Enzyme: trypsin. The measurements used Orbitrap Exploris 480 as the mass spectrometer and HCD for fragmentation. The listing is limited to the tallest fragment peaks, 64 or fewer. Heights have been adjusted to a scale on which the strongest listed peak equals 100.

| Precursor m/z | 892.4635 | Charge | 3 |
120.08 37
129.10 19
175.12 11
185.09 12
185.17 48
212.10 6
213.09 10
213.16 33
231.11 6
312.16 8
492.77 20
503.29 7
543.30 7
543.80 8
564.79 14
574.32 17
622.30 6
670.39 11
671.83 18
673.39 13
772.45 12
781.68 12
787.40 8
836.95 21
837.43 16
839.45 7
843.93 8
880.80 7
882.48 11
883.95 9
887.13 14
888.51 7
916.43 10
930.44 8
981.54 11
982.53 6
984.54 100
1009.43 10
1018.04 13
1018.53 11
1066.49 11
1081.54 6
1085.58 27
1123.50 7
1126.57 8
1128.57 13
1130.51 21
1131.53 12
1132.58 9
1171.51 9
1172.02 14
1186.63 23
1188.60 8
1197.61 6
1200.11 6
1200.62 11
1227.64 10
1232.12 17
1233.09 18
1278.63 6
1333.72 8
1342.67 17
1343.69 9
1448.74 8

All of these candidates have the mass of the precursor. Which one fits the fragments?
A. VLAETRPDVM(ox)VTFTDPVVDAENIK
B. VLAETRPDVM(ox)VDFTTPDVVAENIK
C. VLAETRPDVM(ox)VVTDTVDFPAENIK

The answer is VLAETRPDVM(ox)VDFTTPDVVAENIK, option B. Number of matched b and y ions: 15 for A, 22 for B and 12 for C.

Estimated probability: 0.99
Peak identities: 120.08 immonium F, 129.10 y1-H2O, 185.09 PD-CO internal, 185.17 a2, 213.09 PD internal, 213.16 b2, 312.16 PDV internal, 492.77 y9 2+, 503.29 y4, 543.30 y10 2+, 543.80 y10 2+ 13C, 564.79 b10 2+, 574.32 y5, 670.39 b6, 671.83 b12 2+, 673.39 y6, 772.45 y7, 882.48 b8, 981.54 b9, 984.54 y9, 1081.54 y19 2+, 1085.58 y10, 1128.57 b10, 1186.63 y11, 1200.11 y22-CH4SO 2+, 1200.62 y22-CH4SO 2+ 13C, 1227.64 b11, 1232.12 y22 2+, 1333.72 y12, 1342.67 b12, 1448.74 y13